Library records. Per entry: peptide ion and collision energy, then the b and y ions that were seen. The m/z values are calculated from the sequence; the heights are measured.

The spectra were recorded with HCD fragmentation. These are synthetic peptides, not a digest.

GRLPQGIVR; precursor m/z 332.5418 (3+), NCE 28
137.5973=1 y2++
175.1190=21 y1
194.1394=2 y3++
212.6370=1 b4++
214.1299=32 b2
274.1874=42 y2
276.6663=1 b5++
305.1770=3 b6++
327.2139=89 b3
335.2057=2 y6++
387.2714=15 y3
424.2667=4 b4
444.2929=100 y4
552.3253=5 b5
572.3515=7 y5
609.3467=12 b6

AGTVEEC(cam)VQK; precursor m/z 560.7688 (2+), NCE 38
129.0659=29 b2
147.1128=50 y1
230.1135=32 b3
275.1714=25 y2
374.2398=11 y3
534.2704=29 y4
663.3130=42 y5
792.3557=100 y6
891.4241=36 y7

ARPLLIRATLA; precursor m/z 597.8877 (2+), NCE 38
203.1390=6 y2
228.1455=42 b2
304.1867=1 y3
332.7289=1 b6++
410.7794=9 b7++
438.2823=3 b4
446.2980=1 b8++
484.3186=9 y9++
496.8218=4 b9++
531.3250=4 y5
551.3664=11 b5
553.3638=5 b10++
562.3691=44 y10++
644.4090=8 y6
664.4504=10 b6
757.4930=16 y7
870.5771=10 y8
967.6299=100 y9

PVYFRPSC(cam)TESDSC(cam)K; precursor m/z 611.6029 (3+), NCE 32
147.1128=13 y1
197.1284=21 b2
307.1435=12 y2
360.1918=4 b3
394.1755=17 y3
504.2420=1 b8++
509.2024=3 y4
596.2344=8 y5
619.2872=2 b10++
663.3613=2 b5
663.7743=3 y11++
720.3167=2 b12++
725.2770=3 y6
737.3085=17 y12++
760.4141=3 b6
763.8326=1 b13++
818.8401=100 y13++
826.3247=2 y7
847.4461=2 b7
868.3743=41 y14++
1170.4402=6 y10

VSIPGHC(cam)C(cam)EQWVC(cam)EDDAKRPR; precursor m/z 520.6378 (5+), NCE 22
187.1077=4 b2
272.1717=1 y2
300.1918=1 b3
314.2061=1 y5++
371.7196=1 y6++
382.8488=7 y9+++
415.8717=4 y10+++
429.2330=2 y7++
477.8981=3 y11+++
493.7543=10 y8++
573.7697=100 y9++
584.7473=13 b10++
623.3038=22 y10++
670.2856=1 y15+++
677.7870=9 b11++
716.3435=5 y11++
727.3212=1 b12++
767.3300=8 y18+++
780.3728=1 y12++
1168.4874=2 b10

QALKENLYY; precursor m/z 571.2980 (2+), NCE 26
182.0812=100 y1
200.1030=12 b2
313.1870=7 b3
345.1445=83 y2
399.2294=15 b7++
415.2082=3 y6++
471.7502=29 y7++
480.7611=21 b8++
572.2715=2 y4
684.3675=6 b6
797.4516=74 b7
829.4091=15 y6
942.4931=36 y7
960.5149=28 b8
1013.5302=10 y8

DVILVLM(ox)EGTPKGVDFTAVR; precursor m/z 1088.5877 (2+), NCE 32
175.1190=8 y1
215.1026=12 b2
274.1874=3 y2
328.1867=48 b3
345.2245=2 y3
441.2708=44 b4
446.2722=3 y4
540.3392=27 b5
545.3062=1 y10++
593.3406=23 y5
653.4232=9 b6
708.3675=7 y6
762.3798=5 y14++
800.4586=2 b7
807.4359=2 y7
818.9218=8 y15++
864.4574=12 y8
868.4560=8 y16++
924.9980=6 y17++
929.5012=2 b8
981.5400=3 y18++
986.5227=2 b9
1087.5704=1 b10
1089.6051=100 y10
1190.6528=6 y11
1247.6743=21 y12
1369.7396=1 b13
1376.7168=13 y13
1523.7522=7 y14
1583.8350=2 b15
1636.8363=11 y15
1735.9048=4 y16

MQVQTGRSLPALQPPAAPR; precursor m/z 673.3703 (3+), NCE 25
175.1190=1 y1
256.1530=5 y5++
260.1064=23 b2
272.1717=2 y2
304.6794=43 y6++
343.2088=1 y3
359.1747=7 b3
368.7086=1 y7++
414.2459=2 y4
444.7214=2 b8++
460.7693=1 y9++
487.2333=1 b4
501.2635=4 b9++
509.2956=9 y10++
511.2987=15 y5
549.7899=3 b10++
585.3084=15 b11++
588.2810=1 b5
608.3515=100 y6
609.3537=24 y12++
641.8505=9 b12++
645.3025=1 b6
705.8798=10 b13++
715.9150=4 y14++
736.4100=14 y7
754.4061=1 b14++
766.4388=7 y15++
801.4036=1 b7
830.4681=15 y16++
849.4941=3 y8
873.9696=1 b17++
880.0023=29 y17++
888.4356=2 b8
920.5312=3 y9
944.0316=2 y18++
1001.5197=23 b9
1017.5840=11 y10
1169.6095=5 b11
1282.6936=9 b12
1410.7522=13 b13

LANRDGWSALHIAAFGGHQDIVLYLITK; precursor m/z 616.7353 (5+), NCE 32
147.1128=40 y1
185.1284=32 b2
248.1605=51 y2
361.2445=22 y3
407.8756=8 b11+++
474.3286=27 y4
486.2383=8 b9++
611.3098=60 b11++
627.3209=14 b6
637.3920=32 y5
667.8518=16 b12++
668.3380=22 b19+++
703.3704=14 b13++
706.6803=100 b20+++
728.9116=8 y13++
738.8890=20 b14++
744.3750=33 b21+++
750.4760=33 y6
756.4231=20 y21+++
777.3978=21 b22+++
802.4457=18 y14++
837.4567=11 y23+++
837.9643=15 y15++
849.5444=16 y7
873.4828=30 y16++
930.0249=19 y17++
971.4694=18 b9
1077.6554=10 y9
1084.5535=13 b10

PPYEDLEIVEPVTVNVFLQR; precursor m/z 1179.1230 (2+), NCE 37
175.1190=37 y1
195.1128=11 b2
303.1775=11 y2
358.1761=26 b3
416.2616=10 y3
487.2187=52 b4
563.3300=11 y4
602.2457=75 b5
662.3984=8 y5
715.3297=20 b6
776.4413=11 y6
844.3723=63 b7
957.4564=18 b8
976.5574=10 y8
1056.5248=9 b9
1172.6786=100 y10
1185.5674=15 b10
1301.7212=55 y11
1400.7897=52 y12
1513.8737=39 y13
1642.9163=14 y14